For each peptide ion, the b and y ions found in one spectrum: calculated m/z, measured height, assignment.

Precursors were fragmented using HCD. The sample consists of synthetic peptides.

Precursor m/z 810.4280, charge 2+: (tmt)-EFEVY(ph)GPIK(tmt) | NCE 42
> 359.213/859 [b1]
> 376.276/839 [y1]
> 489.360/60 [y2]
> 506.281/380 [b2]
> 586.413/310 [y3]
> 635.324/999 [b3]
> 643.434/430 [y4]
> 734.392/400 [b4]
> 886.464/90 [y5]
> 977.422/110 [b5]
> 985.532/50 [y6]
> 1131.496/20 [b7]
> 1261.643/20 [y8]

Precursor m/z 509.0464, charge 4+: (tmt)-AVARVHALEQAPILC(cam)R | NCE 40
> 175.119/430 [y1]
> 288.519/50 [b6+++]
> 301.207/70 [b1]
> 312.198/40 [b7+++]
> 314.211/70 [b4++]
> 329.689/160 [y5++]
> 335.150/120 [y2]
> 349.892/20 [b8+++]
> 363.745/20 [b5++]
> 392.907/40 [b9+++]
> 400.276/60 [b2]
> 432.274/509 [b6++]
> 435.593/30 [b10+++]
> 448.234/519 [y3]
> 459.272/140 [b11+++]
> 467.793/709 [b7++]
> 471.313/20 [b3]
> 524.335/450 [b8++]
> 561.318/400 [y4]
> 588.856/969 [b9++]
> 652.885/519 [b10++]
> 658.370/999 [y5]
> 688.404/80 [b11++]
> 729.408/100 [y6]
> 857.466/20 [y7]
> 863.541/40 [b6]
> 934.578/20 [b7]
> 1176.705/40 [b9]

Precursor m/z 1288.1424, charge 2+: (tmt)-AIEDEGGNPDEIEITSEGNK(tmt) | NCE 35
> 301.207/395 [b1]
> 376.276/325 [y1]
> 414.291/279 [b2]
> 490.319/93 [y2]
> 543.334/302 [b3]
> 547.340/581 [y3]
> 658.361/976 [b4]
> 676.383/186 [y4]
> 763.415/418 [y5]
> 787.404/325 [b5]
> 844.425/163 [b6]
> 864.462/604 [y6]
> 901.446/209 [b7]
> 977.547/302 [y7]
> 1015.489/999 [b8]
> 1106.589/349 [y8]
> 1112.542/70 [b9]
> 1219.673/209 [y9]
> 1227.569/418 [b10]
> 1348.716/372 [y10]
> 1356.612/232 [b11]
> 1463.743/46 [y11]
> 1469.696/116 [b12]
> 1560.795/441 [y12]
> 1598.738/186 [b13]
> 1674.838/46 [y13]
> 1711.822/116 [b14]
> 1812.870/70 [b15]
> 1917.924/93 [y16]

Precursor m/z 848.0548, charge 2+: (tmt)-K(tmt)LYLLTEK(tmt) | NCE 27
> 376.276/999 [y1]
> 505.318/300 [y2]
> 587.428/809 [b1]
> 595.899/80 [b6++]
> 606.366/509 [y3]
> 660.421/120 [b7++]
> 700.512/390 [b2]
> 719.450/320 [y4]
> 832.534/410 [y5]
> 863.576/310 [b3]
> 976.660/230 [b4]
> 995.597/410 [y6]
> 1089.744/410 [b5]
> 1108.682/490 [y7]
> 1190.791/100 [b6]
> 1319.834/330 [b7]

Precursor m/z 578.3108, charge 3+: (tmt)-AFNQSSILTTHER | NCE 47
> 175.119/410 [y1]
> 221.114/50 [y3++]
> 271.638/30 [y4++]
> 301.207/999 [b1]
> 304.162/130 [y2]
> 441.220/150 [y3]
> 448.276/839 [b2]
> 542.268/150 [y4]
> 562.319/589 [b3]
> 643.316/250 [y5]
> 690.377/170 [b4]
> 756.400/200 [y6]
> 777.409/100 [b5]
> 864.441/70 [b6]
> 869.484/40 [y7]
> 956.516/30 [y8]
> 1043.548/10 [y9]

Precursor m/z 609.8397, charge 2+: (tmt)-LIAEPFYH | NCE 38
> 156.077/999 [y1]
> 319.140/260 [y2]
> 343.254/280 [b1]
> 456.338/280 [b2]
> 466.208/20 [y3]
> 527.375/290 [b3]
> 563.261/80 [y4]
> 656.418/869 [b4]
> 753.471/150 [b5]
> 900.539/260 [b6]

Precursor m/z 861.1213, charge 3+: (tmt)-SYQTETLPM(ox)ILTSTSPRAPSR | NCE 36
> 175.119/624 [y1]
> 317.202/437 [b1]
> 342.201/125 [y6++]
> 359.204/250 [y3]
> 385.717/125 [y7++]
> 430.241/250 [y4]
> 436.241/62 [y8++]
> 479.757/187 [y9++]
> 480.266/375 [b2]
> 530.281/62 [y10++]
> 586.823/62 [y11++]
> 608.324/500 [b3]
> 643.365/125 [y12++]
> 683.395/125 [y6]
> 709.372/250 [b4]
> 765.409/125 [y14++]
> 770.427/62 [y7]
> 838.414/562 [b5]
> 872.475/62 [y16++]
> 939.462/937 [b6]
> 958.506/125 [y9]
> 1051.549/62 [y19++]
> 1052.546/999 [b7]
> 1059.554/187 [y10]
> 1172.638/437 [y11]
> 1204.122/62 [b20++]

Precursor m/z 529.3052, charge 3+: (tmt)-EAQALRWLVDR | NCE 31
> 175.119/699 [y1]
> 290.146/20 [y2]
> 344.692/10 [y5++]
> 359.213/40 [b1]
> 389.214/60 [y3]
> 430.250/30 [b2]
> 449.769/150 [b6++]
> 479.285/10 [y7++]
> 502.298/80 [y4]
> 542.809/40 [b7++]
> 558.308/90 [b3]
> 599.351/110 [b8++]
> 614.352/80 [y10++]
> 629.346/140 [b4]
> 648.885/130 [b9++]
> 688.378/150 [y5]
> 706.398/999 [b10++]
> 742.430/30 [b5]

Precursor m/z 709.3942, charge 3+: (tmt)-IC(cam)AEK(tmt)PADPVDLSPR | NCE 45
> 175.119/310 [y1]
> 272.172/310 [y2]
> 343.254/360 [b1]
> 359.204/100 [y3]
> 472.288/999 [y4]
> 503.285/270 [b2]
> 530.815/220 [b5++]
> 574.322/160 [b3]
> 579.341/20 [b6++]
> 587.315/80 [y5]
> 614.860/30 [b7++]
> 672.373/330 [b8++]
> 686.383/30 [y6]
> 703.365/300 [b4]
> 770.434/40 [b10++]
> 783.436/899 [y7]
> 827.947/30 [b11++]
> 898.463/20 [y8]
> 1066.553/50 [y10]

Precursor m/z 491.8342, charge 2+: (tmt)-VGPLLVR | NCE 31
> 175.119/909 [y1]
> 274.187/30 [y2]
> 329.239/310 [b1]
> 386.260/150 [b2]
> 387.271/20 [y3]
> 596.397/589 [b4]
> 597.408/170 [y5]
> 654.430/569 [y6]
> 709.481/999 [b5]
> 808.549/470 [b6]

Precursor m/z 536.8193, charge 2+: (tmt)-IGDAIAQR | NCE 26
> 175.119/260 [y1]
> 303.178/10 [y2]
> 343.254/160 [b1]
> 374.215/20 [y3]
> 487.299/10 [y4]
> 515.303/969 [b3]
> 558.336/999 [y5]
> 586.340/90 [b4]
> 673.363/10 [y6]
> 699.424/220 [b5]
> 730.384/230 [y7]
> 770.461/160 [b6]
> 898.520/170 [b7]

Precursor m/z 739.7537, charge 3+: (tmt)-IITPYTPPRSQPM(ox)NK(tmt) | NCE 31
> 343.254/866 [b1]
> 367.707/133 [y4++]
> 376.276/200 [y1]
> 456.338/599 [b2]
> 490.319/67 [y2]
> 557.386/733 [b3]
> 634.882/133 [b9++]
> 650.356/200 [y9++]
> 700.880/67 [y10++]
> 734.407/466 [y4]
> 742.427/133 [b11++]
> 817.502/133 [b5]
> 830.938/999 [y12++]
> 881.461/599 [y13++]
> 918.550/400 [b6]
> 921.493/67 [b14++]
> 938.003/666 [y14++]

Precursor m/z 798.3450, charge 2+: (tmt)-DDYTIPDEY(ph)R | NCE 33
> 175.119/519 [y1]
> 345.197/380 [b1]
> 418.149/679 [y2]
> 460.224/999 [b2]
> 547.191/929 [y3]
> 623.287/200 [b3]
> 662.218/60 [y4]
> 724.335/669 [b4]
> 759.271/869 [y5]
> 837.419/939 [b5]
> 872.355/140 [y6]
> 973.403/130 [y7]
> 1049.499/440 [b7]
> 1136.466/390 [y8]
> 1178.542/160 [b8]
> 1251.493/140 [y9]
> 1421.571/70 [b9]